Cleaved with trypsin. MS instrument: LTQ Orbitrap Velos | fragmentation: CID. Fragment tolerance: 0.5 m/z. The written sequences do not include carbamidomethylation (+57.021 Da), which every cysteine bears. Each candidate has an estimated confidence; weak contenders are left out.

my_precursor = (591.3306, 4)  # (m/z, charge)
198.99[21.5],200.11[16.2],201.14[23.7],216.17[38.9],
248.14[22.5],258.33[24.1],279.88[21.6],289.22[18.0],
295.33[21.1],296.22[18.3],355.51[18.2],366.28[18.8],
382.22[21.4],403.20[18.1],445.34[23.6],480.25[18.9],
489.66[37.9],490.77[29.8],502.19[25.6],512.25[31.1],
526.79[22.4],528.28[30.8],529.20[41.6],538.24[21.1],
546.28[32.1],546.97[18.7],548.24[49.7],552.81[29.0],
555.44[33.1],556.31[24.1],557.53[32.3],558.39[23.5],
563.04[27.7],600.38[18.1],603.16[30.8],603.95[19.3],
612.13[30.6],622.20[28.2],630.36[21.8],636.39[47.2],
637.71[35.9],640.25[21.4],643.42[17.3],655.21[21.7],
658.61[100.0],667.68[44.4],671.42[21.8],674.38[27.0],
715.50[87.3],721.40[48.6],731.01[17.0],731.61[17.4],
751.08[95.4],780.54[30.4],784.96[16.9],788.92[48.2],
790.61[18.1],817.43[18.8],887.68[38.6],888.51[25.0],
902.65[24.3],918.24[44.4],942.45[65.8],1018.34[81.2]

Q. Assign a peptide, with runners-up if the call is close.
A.
  ISQAEEEDQQLLGHLLLVAKK: 0.99

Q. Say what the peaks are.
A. 721.40 b13++, 788.92 y14++, 636.39 b11++, 529.20 b5, 546.28 y10++, 603.16 y11++, 612.13 y16+++, 201.14 b2, 445.34 y4, 671.42 y6, 655.21 y17+++, 279.88 y5++, 640.25 b6-H2O, 382.22 b4-H2O, 731.01 y13++

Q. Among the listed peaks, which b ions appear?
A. b2, b5, b11 and b13.